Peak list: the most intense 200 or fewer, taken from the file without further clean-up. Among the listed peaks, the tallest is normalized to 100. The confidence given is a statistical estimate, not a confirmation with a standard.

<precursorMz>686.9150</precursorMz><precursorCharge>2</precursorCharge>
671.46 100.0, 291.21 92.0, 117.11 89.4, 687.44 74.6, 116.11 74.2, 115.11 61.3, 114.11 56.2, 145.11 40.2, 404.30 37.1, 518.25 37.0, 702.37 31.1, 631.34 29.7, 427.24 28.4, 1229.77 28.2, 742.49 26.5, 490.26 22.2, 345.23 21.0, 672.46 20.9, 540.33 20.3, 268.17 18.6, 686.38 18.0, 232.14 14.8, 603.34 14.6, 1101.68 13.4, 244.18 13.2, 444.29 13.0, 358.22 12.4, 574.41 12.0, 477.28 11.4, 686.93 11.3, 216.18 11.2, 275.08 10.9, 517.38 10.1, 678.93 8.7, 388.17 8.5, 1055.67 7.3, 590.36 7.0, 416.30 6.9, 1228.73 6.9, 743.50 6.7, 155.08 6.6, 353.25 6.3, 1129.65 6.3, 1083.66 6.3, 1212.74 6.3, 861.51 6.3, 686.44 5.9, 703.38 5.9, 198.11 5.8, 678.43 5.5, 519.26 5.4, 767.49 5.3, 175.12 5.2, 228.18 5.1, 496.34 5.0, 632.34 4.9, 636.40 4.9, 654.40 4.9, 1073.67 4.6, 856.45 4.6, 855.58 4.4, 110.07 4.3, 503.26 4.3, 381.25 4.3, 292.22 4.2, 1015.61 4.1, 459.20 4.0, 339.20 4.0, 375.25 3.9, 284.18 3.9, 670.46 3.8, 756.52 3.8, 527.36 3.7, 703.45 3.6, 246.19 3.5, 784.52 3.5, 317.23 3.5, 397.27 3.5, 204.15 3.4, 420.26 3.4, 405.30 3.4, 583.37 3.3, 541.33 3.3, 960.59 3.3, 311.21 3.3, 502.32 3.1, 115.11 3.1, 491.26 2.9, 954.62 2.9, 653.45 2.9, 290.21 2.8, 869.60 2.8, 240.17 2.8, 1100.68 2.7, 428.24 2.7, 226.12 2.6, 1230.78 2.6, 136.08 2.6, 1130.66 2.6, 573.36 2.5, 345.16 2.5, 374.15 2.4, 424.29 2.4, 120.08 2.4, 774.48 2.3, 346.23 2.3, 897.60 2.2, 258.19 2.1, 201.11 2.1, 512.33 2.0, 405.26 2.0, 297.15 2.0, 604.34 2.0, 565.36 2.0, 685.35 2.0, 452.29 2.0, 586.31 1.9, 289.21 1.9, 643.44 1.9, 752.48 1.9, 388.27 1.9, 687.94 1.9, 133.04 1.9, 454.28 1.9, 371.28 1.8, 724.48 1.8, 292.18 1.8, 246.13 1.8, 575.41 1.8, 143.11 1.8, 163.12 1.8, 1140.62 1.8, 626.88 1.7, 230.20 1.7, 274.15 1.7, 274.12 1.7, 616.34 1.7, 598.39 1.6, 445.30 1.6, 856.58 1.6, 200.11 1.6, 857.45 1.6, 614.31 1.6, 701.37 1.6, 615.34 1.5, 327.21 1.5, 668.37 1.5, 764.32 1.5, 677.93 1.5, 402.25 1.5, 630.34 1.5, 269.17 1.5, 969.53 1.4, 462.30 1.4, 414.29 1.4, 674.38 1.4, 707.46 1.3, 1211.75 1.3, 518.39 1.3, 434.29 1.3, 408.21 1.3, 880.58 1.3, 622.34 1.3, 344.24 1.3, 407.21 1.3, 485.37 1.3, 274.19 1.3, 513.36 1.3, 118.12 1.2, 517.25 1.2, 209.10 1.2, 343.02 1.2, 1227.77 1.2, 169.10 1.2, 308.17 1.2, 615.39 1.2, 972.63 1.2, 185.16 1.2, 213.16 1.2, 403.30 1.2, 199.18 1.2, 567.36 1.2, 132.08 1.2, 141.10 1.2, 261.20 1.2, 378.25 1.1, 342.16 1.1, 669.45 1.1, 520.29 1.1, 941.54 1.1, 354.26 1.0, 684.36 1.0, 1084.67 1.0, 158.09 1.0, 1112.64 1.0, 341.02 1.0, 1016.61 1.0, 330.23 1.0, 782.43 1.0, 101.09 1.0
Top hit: (itraq4)-VNC(cam)LAPGLIK(itraq4)
Chance of being right: 0.99
Close rivals: none
Molecular formula: C56[13C]6H109N15[15N]2O15S
Theoretical neutral mass: 1371.8152 Da
Matched intensity: 62%
Measured neutral mass: 1371.815 Da
Residues whose order the peaks leave open: none
Peak annotations:
ion	m/z
tag reporter	114.11
tag reporter	115.11
tag reporter	115.11
tag reporter	116.11
tag reporter	117.11
tag reporter 13C	118.12
Imm-C(cam)	133.04
int(AP-CO)	141.10
intact tag	145.11
int(PG)	155.08
int(AP)	169.10
a1	216.18
int(APG)	226.12
b1	244.18
int(C(cam)L-CO)	246.13
int(PGL)	268.17
int(PGL) 13C	269.17
int(C(cam)L)	274.12
y1-NH3	274.19
int(NC(cam))	275.08
y1	291.21
y1 13C	292.22
a2	330.23
int(LAPG)	339.20
int(C(cam)LA)	345.16
b2	358.22
int(PGLI)	381.25
int(NC(cam)L)	388.17
y2	404.30
y2 13C	405.30
int(NC(cam)LA)	459.20
a3	490.26
a3 13C	491.26
y3	517.38
b3	518.25
y3 13C	518.39
b3 13C	519.26
y4	574.41
y4 13C	575.41
a4	603.34
a4 13C	604.34
b4-NH3	614.31
b4	631.34
b4 13C	632.34
y5	671.46
y5 13C	672.46
a5	674.38
b5-H2O	684.36
b5	702.37
b5 13C	703.38
y6	742.49
y6 13C	743.50
y7	855.58
b7	856.45
y7 13C	856.58
b7 13C	857.45
a8	941.54
b8	969.53
y8	1015.61
y8 13C	1016.61
y9-NH3	1112.64
y9	1129.65
y9 13C	1130.66

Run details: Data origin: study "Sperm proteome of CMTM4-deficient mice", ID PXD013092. Organism of origin: Mus musculus. The proteins had been digested by trypsin. The data come from Q Exactive.